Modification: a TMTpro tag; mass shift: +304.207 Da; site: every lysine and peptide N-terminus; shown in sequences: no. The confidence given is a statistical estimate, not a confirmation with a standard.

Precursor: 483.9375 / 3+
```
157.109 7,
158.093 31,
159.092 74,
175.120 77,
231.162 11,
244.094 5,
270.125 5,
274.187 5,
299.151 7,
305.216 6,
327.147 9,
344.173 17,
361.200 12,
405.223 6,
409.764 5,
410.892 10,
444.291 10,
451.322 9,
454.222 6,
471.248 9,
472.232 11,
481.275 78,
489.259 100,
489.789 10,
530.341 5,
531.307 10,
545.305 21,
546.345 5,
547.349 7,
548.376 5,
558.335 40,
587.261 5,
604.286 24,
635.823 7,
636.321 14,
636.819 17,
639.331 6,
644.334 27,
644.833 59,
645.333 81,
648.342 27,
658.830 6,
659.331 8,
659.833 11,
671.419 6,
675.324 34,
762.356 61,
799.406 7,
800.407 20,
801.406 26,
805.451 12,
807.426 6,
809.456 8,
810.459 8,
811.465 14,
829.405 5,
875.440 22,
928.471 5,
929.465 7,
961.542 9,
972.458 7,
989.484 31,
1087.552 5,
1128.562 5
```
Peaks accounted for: 157.109 -> y1-H2O, 158.093 -> y1-NH3, 159.092 -> immonium W, 175.120 -> y1, 231.162 -> b1++, 244.094 -> DQ internal, 305.216 -> tag ion, 344.173 -> y2-NH3, 361.200 -> y2, 471.248 -> y3-H2O, 472.232 -> y3-NH3, 481.275 -> b6++, 489.259 -> y3, 545.305 -> b7++, 558.335 -> b2-NH3, 587.261 -> y4-NH3, 604.286 -> y4, 671.419 -> b3-NH3, 675.324 -> y5, 762.356 -> y6, 875.440 -> y7, 961.542 -> b6, 972.458 -> y8-NH3, 989.484 -> y8
Interpretation: RNLSADQWR
Conf.: secure
Modifications: only the fixed ones; Calculated monoisotopic mass: 1448.7809 Da; Explained intensity: 58%; Order taken from the database: none

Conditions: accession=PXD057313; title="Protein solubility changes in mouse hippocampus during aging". The material is from Mus musculus. Conditions of this sample: run type: fraction series; material: hippocampus; fraction: 40. Digest: trypsin. Note that the data were acquired on Orbitrap Exploris 480 with HCD fragmentation.